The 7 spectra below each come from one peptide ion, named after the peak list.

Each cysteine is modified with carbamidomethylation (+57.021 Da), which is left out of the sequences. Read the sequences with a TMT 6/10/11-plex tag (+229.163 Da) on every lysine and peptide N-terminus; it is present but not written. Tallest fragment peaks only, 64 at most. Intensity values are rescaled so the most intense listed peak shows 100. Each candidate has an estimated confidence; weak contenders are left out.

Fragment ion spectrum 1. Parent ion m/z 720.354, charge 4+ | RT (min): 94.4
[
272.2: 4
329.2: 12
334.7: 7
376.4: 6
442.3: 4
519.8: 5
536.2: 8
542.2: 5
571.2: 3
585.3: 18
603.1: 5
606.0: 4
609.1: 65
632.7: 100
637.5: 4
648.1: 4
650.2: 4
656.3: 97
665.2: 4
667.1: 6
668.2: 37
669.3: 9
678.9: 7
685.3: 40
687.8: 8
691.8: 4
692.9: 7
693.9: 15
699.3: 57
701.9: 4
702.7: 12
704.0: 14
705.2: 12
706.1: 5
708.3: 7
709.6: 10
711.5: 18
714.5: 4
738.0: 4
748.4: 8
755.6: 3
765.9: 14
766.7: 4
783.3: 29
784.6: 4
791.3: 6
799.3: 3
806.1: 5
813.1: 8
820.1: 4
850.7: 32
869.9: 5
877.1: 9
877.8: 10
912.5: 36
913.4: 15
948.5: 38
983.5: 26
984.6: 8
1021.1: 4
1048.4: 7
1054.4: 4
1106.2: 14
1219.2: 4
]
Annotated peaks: 272.2 y2, 329.2 y3, 334.7 y6++, 442.3 y4, 571.2 y5, 668.2 y6, 669.3 y6 M+1, 711.5 b5, 748.4 b12++, 783.3 y7, 813.1 b13++, 877.8 b14++, 912.5 y8, 913.4 y8 M+1, 948.5 b16++, 983.5 y9, 984.6 y9 M+1, 1048.4 b18++, 1054.4 y10, 1106.2 b19++, 1219.2 b21++
Proposed peptides:
- SPEAPGRLEEEAEEAAAEDPEIGPR (almost certain)
Modifications: only the fixed ones
Bond coverage: 13 of 24
Protein: Arf-GAP with GTPase, ANK repeat and PH domain-containing protein 1 (Agap1, E9Q3K3)
Order not fixed by the main ion series: S1-P5, G6-A12, P24-R25

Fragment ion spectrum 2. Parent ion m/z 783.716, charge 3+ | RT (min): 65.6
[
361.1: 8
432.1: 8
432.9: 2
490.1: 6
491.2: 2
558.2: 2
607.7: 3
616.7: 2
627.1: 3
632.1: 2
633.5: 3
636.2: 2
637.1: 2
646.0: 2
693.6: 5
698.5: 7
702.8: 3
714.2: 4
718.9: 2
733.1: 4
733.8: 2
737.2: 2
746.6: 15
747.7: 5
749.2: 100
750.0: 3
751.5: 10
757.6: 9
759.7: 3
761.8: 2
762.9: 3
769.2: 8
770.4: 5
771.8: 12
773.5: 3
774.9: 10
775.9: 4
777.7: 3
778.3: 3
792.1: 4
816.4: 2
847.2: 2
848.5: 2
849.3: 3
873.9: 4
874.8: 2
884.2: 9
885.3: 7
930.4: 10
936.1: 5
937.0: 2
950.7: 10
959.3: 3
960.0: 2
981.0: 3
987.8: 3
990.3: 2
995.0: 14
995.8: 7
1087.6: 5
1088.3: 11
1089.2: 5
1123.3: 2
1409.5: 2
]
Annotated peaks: 361.1 y2, 432.1 y3, 432.9 y3 M+1, 627.1 b5, 632.1 y5, 733.1 y13++, 769.2 b7, 792.1 y6, 849.3 y7, 884.2 b8, 936.1 y8, 937.0 y8 M+1, 995.0 b19++, 1088.3 b20++
Proposed peptides:
- ALAAAAADPESSESGCSLAWR (almost certain)
Modifications: only the fixed ones
Bond coverage: 10 of 20
Order not fixed by the main ion series: A1-A5, P9-E13, S17-L18

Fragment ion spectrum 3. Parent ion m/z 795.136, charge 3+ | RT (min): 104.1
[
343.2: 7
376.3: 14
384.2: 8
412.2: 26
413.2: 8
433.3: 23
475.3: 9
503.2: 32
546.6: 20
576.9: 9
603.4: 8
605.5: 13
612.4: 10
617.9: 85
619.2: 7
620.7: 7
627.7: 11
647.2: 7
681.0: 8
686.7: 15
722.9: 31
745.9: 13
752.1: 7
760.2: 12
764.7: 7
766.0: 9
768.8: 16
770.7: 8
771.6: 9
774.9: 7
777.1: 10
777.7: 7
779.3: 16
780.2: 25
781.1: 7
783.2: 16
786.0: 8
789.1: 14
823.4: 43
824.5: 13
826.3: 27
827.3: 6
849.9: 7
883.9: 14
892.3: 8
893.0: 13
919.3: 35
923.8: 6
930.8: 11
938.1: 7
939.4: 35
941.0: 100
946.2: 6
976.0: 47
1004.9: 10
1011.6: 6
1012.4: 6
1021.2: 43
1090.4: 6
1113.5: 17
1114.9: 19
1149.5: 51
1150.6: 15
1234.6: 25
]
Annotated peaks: 343.2 b1, 412.2 y5++ or y10+++, 503.2 b2, 617.9 y10++, 627.7 y16+++, 681.0 y17+++, 722.9 y12++, 779.3 y13++, 789.1 prec-H2O+++, 823.4 y5, 824.5 y5 M+1, 826.3 b5, 827.3 b5 M+1, 893.0 y15++, 939.4 b6, 941.0 y16++, 1004.9 b17++, 1021.2 y17++, 1149.5 b8, 1150.6 b8 M+1, 1234.6 y10
Proposed peptides:
- LCPPELPIPGSGLPPPRK (highly likely)
Modifications: only the fixed ones
Bond coverage: 8 of 17
Protein: Multifunctional protein CAD (Cad, B2RQC6)
Order not fixed by the main ion series: P4-E5, P7-I8, P9-L13, P14-R17

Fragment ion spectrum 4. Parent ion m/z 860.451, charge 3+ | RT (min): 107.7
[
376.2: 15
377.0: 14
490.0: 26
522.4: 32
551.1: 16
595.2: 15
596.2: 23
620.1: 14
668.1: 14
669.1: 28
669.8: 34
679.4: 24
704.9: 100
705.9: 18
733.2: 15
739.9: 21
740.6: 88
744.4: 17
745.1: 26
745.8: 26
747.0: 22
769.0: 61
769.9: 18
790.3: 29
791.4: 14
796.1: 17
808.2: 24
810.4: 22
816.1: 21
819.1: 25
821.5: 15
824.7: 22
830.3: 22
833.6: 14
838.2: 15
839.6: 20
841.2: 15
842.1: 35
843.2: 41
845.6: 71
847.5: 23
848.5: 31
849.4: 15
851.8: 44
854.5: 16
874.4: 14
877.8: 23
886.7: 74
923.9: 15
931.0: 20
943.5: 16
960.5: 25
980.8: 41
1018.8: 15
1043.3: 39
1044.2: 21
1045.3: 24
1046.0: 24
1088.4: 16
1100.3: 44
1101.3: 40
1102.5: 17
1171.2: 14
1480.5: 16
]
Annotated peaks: 490.0 y4, 522.4 y10++, 551.1 y11++, 704.9 b10++, 740.6 b11++, 747.0 y7, 769.0 b12++, 819.1 b5, 824.7 y16++, 854.5 prec-H2O+++, 960.5 b16++, 1043.3 y10, 1044.2 y10 M+1, 1045.3 b18++, 1100.3 y11, 1171.2 y12
Proposed peptides:
- FPLMTIEEFAAGPAQSGILSDR (highly likely)
Modifications: only the fixed ones
Bond coverage: 8 of 21
Protein: BTB/POZ domain-containing protein 1 (Btbd1, P58544)
Order not fixed by the main ion series: F1-T5, E7-A10, P13-Q15, G17-I18, L19-R22

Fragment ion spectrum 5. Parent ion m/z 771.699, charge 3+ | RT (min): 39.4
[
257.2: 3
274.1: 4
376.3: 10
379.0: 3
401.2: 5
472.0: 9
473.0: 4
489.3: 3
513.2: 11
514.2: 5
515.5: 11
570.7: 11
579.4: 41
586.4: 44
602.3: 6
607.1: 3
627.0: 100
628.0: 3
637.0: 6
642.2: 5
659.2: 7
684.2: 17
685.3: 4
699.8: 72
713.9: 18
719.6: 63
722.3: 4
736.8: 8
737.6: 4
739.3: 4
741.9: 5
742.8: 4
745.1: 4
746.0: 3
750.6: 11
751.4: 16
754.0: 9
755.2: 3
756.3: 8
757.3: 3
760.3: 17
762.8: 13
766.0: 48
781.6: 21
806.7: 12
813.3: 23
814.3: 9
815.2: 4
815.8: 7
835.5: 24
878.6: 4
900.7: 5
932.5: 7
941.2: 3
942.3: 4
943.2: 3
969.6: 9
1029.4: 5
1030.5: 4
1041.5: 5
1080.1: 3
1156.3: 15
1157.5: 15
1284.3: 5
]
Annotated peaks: 257.2 y2++, 376.3 y1, 513.2 y2, 514.2 y2 M+1, 515.5 y7++, 579.4 y9++, 607.1 b10++, 642.2 y3, 684.2 b5, 685.3 b5 M+1, 739.3 y4-NH3, 750.6 y12++, 756.3 y4, 757.3 y4 M+1, 766.0 prec-H2O+++, 813.3 b6, 814.3 b6 M+1, 900.7 b16++, 942.3 y6, 943.2 y6 M+1, 969.6 b17++, 1029.4 y7, 1030.5 y7 M+1, 1041.5 b8, 1156.3 b9, 1157.5 y9
Proposed peptides:
- GQGPDEPMDGASGENEHK (almost certain)
Modifications: only the fixed ones
Bond coverage: 11 of 17
Protein: Inositol 1,4,5-trisphosphate-gated calcium channel ITPR1 (Itpr1, P11881)
Order not fixed by the main ion series: G1-D5, P7-M8, G13-E14

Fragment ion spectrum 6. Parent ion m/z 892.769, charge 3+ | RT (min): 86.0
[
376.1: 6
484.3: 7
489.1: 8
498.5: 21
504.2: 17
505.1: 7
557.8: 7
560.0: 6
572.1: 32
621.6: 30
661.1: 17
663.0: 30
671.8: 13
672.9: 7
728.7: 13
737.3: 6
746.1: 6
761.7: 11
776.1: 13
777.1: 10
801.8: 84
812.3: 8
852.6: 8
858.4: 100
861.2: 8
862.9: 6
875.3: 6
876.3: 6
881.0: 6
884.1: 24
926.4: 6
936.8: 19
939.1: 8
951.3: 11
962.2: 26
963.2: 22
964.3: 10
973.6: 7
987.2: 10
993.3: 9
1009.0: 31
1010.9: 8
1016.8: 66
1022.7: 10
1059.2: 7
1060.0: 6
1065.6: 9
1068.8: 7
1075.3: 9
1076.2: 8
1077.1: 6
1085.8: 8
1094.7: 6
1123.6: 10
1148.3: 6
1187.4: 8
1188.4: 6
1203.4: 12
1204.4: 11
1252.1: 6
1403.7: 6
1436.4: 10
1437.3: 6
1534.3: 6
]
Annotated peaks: 489.1 y4, 498.5 b7++, 560.0 y5, 572.1 b8++, 621.6 b9++, 661.1 y6, 663.0 b10-H2O++, 671.8 b10++, 737.3 b11++, 776.1 y7, 801.8 b12++, 951.3 b14++, 962.2 y8, 987.2 y17-NH3++ or y17-H2O++, 1075.3 y9, 1094.7 b17++, 1187.4 b19++, 1203.4 y10, 1204.4 y10 M+1
Proposed peptides:
- DLEVDGHFVTMQIWDTAGQER (almost certain)
Modifications: only the fixed ones
Bond coverage: 12 of 20
Order not fixed by the main ion series: D1-H7, G18-Q19, E20-R21

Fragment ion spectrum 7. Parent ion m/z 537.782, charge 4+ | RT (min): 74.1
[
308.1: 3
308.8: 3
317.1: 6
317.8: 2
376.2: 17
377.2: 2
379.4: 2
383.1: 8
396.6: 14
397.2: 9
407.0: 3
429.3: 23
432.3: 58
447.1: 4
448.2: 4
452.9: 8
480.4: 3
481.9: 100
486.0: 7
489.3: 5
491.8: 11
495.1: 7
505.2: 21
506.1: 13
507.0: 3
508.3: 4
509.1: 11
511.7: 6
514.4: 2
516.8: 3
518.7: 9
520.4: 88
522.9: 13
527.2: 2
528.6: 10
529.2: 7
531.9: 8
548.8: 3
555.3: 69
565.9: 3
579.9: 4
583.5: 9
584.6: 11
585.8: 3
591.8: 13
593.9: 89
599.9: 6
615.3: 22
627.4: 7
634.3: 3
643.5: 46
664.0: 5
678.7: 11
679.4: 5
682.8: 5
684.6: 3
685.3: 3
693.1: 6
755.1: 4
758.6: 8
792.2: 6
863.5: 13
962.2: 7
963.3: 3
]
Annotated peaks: 376.2 y1, 377.2 y1 M+1, 432.3 b6++, 481.9 b7++, 491.8 y6++, 505.2 y2, 508.3 b2, 520.4 y7++, 555.3 b8++, 593.9 y8++, 615.3 y3-H2O, 643.5 y9++, 678.7 y10++, 758.6 b12++, 863.5 b6
Proposed peptides:
- YDGQVAVFGSDFQEK (almost certain)
Modifications: only the fixed ones
Bond coverage: 9 of 14
Protein: Ubiquitin-like modifier-activating enzyme 1 (Uba1, Q02053)
Order not fixed by the main ion series: Y1-D2, G3-V5, S10-F12

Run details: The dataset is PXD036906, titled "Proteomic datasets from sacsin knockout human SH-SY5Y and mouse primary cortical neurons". Sample: Mus musculus. Protease used: trypsin. Fragmentation | CID. Fragment tolerance: 0.5 m/z.